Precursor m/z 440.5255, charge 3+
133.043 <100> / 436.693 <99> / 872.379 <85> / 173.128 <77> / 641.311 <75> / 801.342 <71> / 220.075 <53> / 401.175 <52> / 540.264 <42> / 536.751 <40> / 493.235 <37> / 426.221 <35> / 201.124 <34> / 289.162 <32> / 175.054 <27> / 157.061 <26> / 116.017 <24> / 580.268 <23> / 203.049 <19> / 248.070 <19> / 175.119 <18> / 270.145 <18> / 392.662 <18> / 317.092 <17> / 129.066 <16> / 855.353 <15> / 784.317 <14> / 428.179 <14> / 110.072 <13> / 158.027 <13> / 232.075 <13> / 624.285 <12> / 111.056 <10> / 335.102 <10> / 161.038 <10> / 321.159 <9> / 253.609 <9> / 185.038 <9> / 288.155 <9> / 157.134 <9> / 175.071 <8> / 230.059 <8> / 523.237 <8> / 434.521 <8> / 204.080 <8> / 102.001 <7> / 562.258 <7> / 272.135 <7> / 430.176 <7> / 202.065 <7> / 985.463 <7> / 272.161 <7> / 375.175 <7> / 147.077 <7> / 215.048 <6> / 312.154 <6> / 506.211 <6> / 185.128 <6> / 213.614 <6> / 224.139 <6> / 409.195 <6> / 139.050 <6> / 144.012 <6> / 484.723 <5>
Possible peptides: {"C[+57.0215]SSLAC[+57.0215]TNHNR": "99%"}
Modifications: carbamidomethylation on C1 and carbamidomethylation on C6; Elemental formula: C49H82N20O19S2; Calculated monoisotopic mass: 1318.5507 Da; Error: +3.0 ppm; Explained intensity: 86%; Observed mass: 1318.555 Da; Stretches of unproven order: none
Marked peaks: y1 175.119 | y2 289.162 | y3 426.221 | y3^2 213.614 | y4 540.264 | y5 641.311 | y5^2 321.159 | y6 801.342 | y6^2 401.175 | y7 872.379 | y7^2 436.693 | y8 985.463 | y8^2 493.235 | y9^2 536.751 | y10^2 580.268 | b2 248.070 | b3 335.102 | y2-NH3 272.135 | y3-NH3 409.195 | y4-NH3 523.237 | y5-NH3 624.285 | y5-H2O^2 312.154 | y6-NH3 784.317 | y6-NH3^2 392.662 | y7-NH3 855.353 | y7-NH3^2 428.179 | y8-NH3^2 484.723 | b2-H2O 230.059 | b3-H2O 317.092 | b4-H2O 430.176 | a1 133.043 | a2 220.075 | parent-H2O^3 434.521 | internal-SS-CO 147.077 | internal-SS-H2O 157.061 | internal-LA-CO 157.134 | internal-SL-CO 173.128 | internal-SS 175.071 | internal-LA 185.128 | internal-SL 201.124 | internal-AC[+57.0215]-CO 204.080 | internal-AC[+57.0215] 232.075 | internal-SSL-H2O 270.145 | internal-SLA 272.161 | internal-SSL 288.155 | H immonium 110.072

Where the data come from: Derived from Homo sapiens. MS2 fragmentation method: HCD.